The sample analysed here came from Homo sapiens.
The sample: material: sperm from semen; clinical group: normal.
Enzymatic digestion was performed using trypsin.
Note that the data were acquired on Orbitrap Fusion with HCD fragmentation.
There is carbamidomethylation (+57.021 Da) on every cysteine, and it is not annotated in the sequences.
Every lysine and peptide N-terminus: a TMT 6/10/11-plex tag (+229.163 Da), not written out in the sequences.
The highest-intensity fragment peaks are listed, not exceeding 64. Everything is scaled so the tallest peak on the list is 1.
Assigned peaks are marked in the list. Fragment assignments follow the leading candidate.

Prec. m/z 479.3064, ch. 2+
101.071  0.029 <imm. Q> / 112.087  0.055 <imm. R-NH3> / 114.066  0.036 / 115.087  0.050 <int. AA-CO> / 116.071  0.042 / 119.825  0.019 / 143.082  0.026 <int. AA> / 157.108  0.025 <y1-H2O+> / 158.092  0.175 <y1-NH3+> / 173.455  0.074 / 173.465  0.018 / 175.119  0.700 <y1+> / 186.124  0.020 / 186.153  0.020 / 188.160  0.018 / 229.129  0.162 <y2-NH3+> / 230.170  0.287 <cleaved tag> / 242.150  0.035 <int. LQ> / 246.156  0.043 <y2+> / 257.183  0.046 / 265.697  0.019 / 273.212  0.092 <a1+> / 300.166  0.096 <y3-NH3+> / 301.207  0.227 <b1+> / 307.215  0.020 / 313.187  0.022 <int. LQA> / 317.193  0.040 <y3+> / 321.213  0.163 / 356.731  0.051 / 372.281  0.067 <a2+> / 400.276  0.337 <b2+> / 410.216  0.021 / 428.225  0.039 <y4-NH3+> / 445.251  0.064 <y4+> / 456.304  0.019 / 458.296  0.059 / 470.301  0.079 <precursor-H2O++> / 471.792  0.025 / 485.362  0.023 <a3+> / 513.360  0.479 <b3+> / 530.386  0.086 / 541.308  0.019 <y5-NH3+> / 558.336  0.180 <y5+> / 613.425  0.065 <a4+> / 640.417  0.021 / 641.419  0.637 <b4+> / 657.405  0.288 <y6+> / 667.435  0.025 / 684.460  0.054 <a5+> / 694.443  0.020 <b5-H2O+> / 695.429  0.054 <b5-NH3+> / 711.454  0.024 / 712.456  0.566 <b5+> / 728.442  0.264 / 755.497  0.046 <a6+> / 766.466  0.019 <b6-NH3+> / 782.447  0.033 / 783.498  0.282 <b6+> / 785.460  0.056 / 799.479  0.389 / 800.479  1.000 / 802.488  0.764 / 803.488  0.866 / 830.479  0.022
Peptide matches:
* AVLQAAR, 0.99
Modifications: only the fixed ones
Calculated mass: 956.5970 Da
Precursor mass error: +1.3 ppm
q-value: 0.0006
Precursor neutral mass: 956.598 Da